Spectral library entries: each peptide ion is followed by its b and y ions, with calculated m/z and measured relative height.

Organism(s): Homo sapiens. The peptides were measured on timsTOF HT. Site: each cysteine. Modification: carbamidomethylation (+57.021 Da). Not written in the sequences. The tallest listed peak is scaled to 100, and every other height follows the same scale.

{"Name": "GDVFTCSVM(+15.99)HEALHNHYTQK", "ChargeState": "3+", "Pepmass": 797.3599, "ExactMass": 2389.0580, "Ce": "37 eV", "msms": [[762.854, 100, "y12++"], [926.399, 95, "b16++"], [935.920, 88, "y15++"], [272.124, 85, "b3+"], [689.337, 80, "y11++"], [927.443, 78, "y7+"], [790.384, 73, "y6+"], [800.848, 73, "b14++"], [1040.527, 73, "y8+"], [419.193, 67, "b4+"], [275.171, 65, "y2+"], [812.388, 64, "y13++"], [855.904, 64, "y14++"], [520.767, 61, "y8++"], [1463.629, 58, "b13+"], [520.240, 53, "b5+"], [376.219, 51, "y3+"], [1279.508, 42, "b11+"], [986.444, 36, "y16++"], [1059.978, 36, "y17++"], [539.282, 28, "y4+"], [676.341, 28, "y5+"], [1240.607, 19, "y10+"]]}

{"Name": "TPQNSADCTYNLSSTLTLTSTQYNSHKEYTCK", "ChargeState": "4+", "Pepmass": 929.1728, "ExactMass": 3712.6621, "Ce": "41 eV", "msms": [[1175.055, 100, "y20++"], [1037.499, 79, "y17++"], [828.392, 46, "y6+"], [930.433, 39, "y15++"], [980.957, 39, "y16++"], [1052.483, 36, "y8+"], [441.209, 35, "b4+"], [1288.619, 34, "y22++"], [874.336, 33, "b8+"], [1131.539, 31, "y19++"], [873.891, 23, "y14++"], [1138.447, 22, "b10+"], [1231.597, 22, "y21++"], [975.384, 21, "b9+"], [714.305, 20, "b7+"]]}

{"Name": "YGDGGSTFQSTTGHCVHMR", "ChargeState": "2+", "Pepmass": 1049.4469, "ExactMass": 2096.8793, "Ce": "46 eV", "msms": [[443.218, 100, "y3+"], [1185.525, 89, "y10+"], [702.317, 58, "y5+"], [913.369, 51, "b9+"], [537.194, 42, "b6+"], [1396.576, 31, "b14+"]]}

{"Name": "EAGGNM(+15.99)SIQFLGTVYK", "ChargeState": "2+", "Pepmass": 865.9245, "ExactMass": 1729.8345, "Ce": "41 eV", "msms": [[680.398, 100, "y6+"], [409.245, 84, "y3+"], [510.292, 79, "y4+"], [310.176, 57, "y2+"], [567.314, 50, "y5+"], [1051.451, 40, "b10+"], [904.383, 39, "b9+"], [1155.641, 38, "y10+"], [827.466, 30, "y7+"], [1164.535, 25, "b11+"], [1302.676, 25, "y11+"], [955.525, 23, "y8+"]]}